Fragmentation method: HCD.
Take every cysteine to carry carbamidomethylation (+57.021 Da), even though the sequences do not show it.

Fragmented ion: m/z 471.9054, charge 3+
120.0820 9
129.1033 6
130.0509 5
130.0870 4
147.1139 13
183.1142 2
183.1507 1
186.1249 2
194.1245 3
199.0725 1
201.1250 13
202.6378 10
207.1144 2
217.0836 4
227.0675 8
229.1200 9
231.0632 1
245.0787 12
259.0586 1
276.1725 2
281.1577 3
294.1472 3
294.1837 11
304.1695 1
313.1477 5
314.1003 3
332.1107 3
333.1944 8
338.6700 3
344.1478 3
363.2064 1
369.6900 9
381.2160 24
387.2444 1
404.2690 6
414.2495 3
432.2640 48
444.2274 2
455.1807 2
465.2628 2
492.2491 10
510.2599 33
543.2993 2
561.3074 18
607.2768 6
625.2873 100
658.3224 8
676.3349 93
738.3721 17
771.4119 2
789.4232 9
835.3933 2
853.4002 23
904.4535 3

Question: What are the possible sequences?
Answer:
1. KGFVEDLDESFK, probability 99%

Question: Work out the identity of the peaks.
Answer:
| m/z | ion |
|---|---|
| 147.1139 | y(1) |
| 294.1837 | y(2) |
| 381.2160 | y(3) |
| 510.2599 | y(4) |
| 625.2873 | y(5) |
| 313.1477 | y(5)²⁺ |
| 738.3721 | y(6) |
| 369.6900 | y(6)²⁺ |
| 853.4002 | y(7) |
| 186.1249 | b(2) |
| 333.1944 | b(3) |
| 432.2640 | b(4) |
| 561.3074 | b(5) |
| 281.1577 | b(5)²⁺ |
| 676.3349 | b(6) |
| 338.6700 | b(6)²⁺ |
| 789.4232 | b(7) |
| 904.4535 | b(8) |
| 129.1033 | y(1)-H2O |
| 130.0870 | y(1)-NH3 |
| 276.1725 | y(2)-H2O |
| 363.2064 | y(3)-H2O |
| 492.2491 | y(4)-H2O |
| 607.2768 | y(5)-H2O |
| 835.3933 | y(7)-H2O |
| 414.2495 | b(4)-H2O |
| 543.2993 | b(5)-H2O |
| 658.3224 | b(6)-H2O |
| 771.4119 | b(7)-H2O |
| 404.2690 | a(4) |
| 199.0725 | int. ES-H2O |
| 201.1250 | int. VE-CO |
| 217.0836 | int. ES |
| 227.0675 | int. ED-H2O |
| 229.1200 | int. VE |
| 245.0787 | int. ED |
| 304.1695 | int. GFV |
| 314.1003 | int. DES-H2O |
| 332.1107 | int. DES |
| 344.1478 | int. VED |
| 120.0820 | imm(F) |

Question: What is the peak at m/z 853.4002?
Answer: That's y(7) at m/z 853.4002, in other words the last 7 residues (DLDESFK), charge 1+.